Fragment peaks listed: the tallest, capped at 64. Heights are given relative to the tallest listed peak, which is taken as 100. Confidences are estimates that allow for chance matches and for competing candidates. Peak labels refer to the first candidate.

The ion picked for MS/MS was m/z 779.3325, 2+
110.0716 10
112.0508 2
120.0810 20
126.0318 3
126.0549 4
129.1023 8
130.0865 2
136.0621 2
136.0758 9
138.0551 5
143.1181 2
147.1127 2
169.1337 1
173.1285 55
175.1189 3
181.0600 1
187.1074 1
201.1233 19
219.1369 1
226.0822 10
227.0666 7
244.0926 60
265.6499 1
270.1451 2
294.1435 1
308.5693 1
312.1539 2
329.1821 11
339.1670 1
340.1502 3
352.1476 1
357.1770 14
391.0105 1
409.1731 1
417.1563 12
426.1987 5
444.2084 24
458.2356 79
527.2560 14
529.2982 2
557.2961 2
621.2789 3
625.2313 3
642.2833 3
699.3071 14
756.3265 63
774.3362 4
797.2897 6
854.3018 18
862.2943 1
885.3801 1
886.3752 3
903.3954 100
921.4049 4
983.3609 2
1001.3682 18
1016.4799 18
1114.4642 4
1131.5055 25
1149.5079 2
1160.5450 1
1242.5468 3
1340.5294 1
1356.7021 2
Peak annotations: 458.2356 is y(4); 625.2313 is y(5) +S[+79.9663]; 797.2897 is y(7) +GD; 854.3018 is y(8) +G; 1001.3682 is y(9) +F; 1114.4642 is y(10) +I; 201.1233 is b(2) +SI; 329.1821 is b(3) +Q; 444.2084 is b(4) +D; 557.2961 is b(5) +I; 527.2560 is y(5)-H3PO4; 642.2833 is y(6)-H3PO4; 699.3071 is y(7)-H3PO4; 756.3265 is y(8)-H3PO4; 903.3954 is y(9)-H3PO4; 983.3609 is y(9)-H2O; 1016.4799 is y(10)-H3PO4; 1131.5055 is y(11)-H3PO4; 1340.5294 is y(12)-NH3; 312.1539 is b(3)-NH3; 426.1987 is b(4)-H2O; 173.1285 is a(2); 529.2982 is a(5); 244.0926 is QD internal; 357.1770 is IQD internal; 120.0810 is Imm-F
Rank 1: SIQDIFGGDS[+79.9663]PRGE [very strong]
Chemical formula: C62H97N18O27P; Calculated monoisotopic mass: 1556.6508 Da; Mass error: -0.2 ppm; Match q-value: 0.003; Species: Exaiptasia diaphana; Precursor neutral mass: 1556.650 Da; Order not shown by the fragments: S1-I2, G8-D9, P11-E14

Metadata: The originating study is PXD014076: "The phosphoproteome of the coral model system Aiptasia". Derived from Exaiptasia diaphana. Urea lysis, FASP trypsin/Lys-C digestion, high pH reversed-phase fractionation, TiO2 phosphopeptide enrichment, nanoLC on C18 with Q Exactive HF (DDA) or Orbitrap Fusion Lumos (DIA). Recorded for this sample: material: whole anemones; extract: TiO2 phosphopeptide enrichment after high pH fractionation. The protease used was trypsin. The software merged each recognised isotope cluster into one peak at charge 1.